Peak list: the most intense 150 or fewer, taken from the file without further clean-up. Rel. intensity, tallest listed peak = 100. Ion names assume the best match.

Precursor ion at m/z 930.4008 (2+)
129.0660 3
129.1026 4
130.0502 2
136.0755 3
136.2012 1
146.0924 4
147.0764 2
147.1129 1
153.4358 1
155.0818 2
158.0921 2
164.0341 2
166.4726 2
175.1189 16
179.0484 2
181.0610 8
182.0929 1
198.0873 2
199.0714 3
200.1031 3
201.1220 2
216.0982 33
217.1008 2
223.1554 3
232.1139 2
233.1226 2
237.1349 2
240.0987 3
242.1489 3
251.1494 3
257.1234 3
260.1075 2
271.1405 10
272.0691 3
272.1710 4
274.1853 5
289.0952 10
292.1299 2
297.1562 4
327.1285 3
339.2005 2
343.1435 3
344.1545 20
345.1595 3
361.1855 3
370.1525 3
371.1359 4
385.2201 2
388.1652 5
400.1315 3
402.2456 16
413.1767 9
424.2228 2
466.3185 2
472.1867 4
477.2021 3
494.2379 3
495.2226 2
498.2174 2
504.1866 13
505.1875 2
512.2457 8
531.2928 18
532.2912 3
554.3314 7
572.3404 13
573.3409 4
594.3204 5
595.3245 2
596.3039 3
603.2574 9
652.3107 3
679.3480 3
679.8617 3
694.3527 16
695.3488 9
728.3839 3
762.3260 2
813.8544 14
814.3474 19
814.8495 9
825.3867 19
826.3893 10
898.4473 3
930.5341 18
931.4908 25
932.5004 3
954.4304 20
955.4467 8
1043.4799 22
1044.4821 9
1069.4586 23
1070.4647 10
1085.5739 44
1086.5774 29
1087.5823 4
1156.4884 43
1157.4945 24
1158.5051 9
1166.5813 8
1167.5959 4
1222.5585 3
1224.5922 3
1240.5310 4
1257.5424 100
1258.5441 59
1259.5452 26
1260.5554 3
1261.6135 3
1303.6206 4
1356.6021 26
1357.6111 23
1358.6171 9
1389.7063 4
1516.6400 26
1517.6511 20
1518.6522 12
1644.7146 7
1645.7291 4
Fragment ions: y1 at 175.1189 | y2 at 274.1853 | y3 at 402.2456 | y4 at 531.2928 | y5 at 694.3527 | y6 at 825.3867 | y7 at 954.4304 | y8 at 1069.4586 | y9 at 1156.4884 | y10 at 1257.5424 | y11 at 1356.6021 | y12 at 1516.6400 | y13 at 1644.7146 | b2 at 216.0982 | b3 at 344.1545 | b4 at 504.1866 | b5 at 603.2574 | y1-NH3 at 158.0921 | y3-NH3 at 385.2201 | y10-NH3 at 1240.5310 | y13-H2O++ at 813.8544 | y13-NH3++ at 814.3474 | b2-H2O at 198.0873 | b2-NH3 at 199.0714 | b3-NH3 at 327.1285 | VT internal at 201.1220 | QQ internal at 257.1234 | C(+57.02)V internal at 260.1075 | QC(+57.02) internal at 289.0952 | QC(+57.02)V internal at 388.1652 | imm. Y at 136.0755 | b2 isotope at 217.1008 | b3 isotope at 345.1595 | b4 isotope at 505.1875 | y4 isotope at 532.2912 | y13-NH3++ isotope at 814.8495 | y6 isotope at 826.3893 | y8 isotope at 1070.4647 | y9 isotope at 1157.4945 | y9 2nd isotope at 1158.5051 | y10 isotope at 1258.5441 | y10 2nd isotope at 1259.5452 | y10 3rd isotope at 1260.5554 | y11 isotope at 1357.6111 | y11 2nd isotope at 1358.6171 | y12 isotope at 1517.6511 | y12 2nd isotope at 1518.6522 | y13 isotope at 1645.7291
Best candidate: SQQC(+57.02)VTSDEMYEQVR, probability 0.99
Calculated monoisotopic mass: 1858.7826 Da
Error: +2.4 ppm
Share of listed intensity explained: 65%
Order not shown by the fragments: S1-Q2

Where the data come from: The specimen is from Homo sapiens. Recorded for this sample: material: peripheral blood mononuclear cell nuclear extract; treatment: none (nuclear proteome); extract: nuclear extract, FASP digest; method: label-free, UPS2 spike-in. Fragmentation mode: HCD.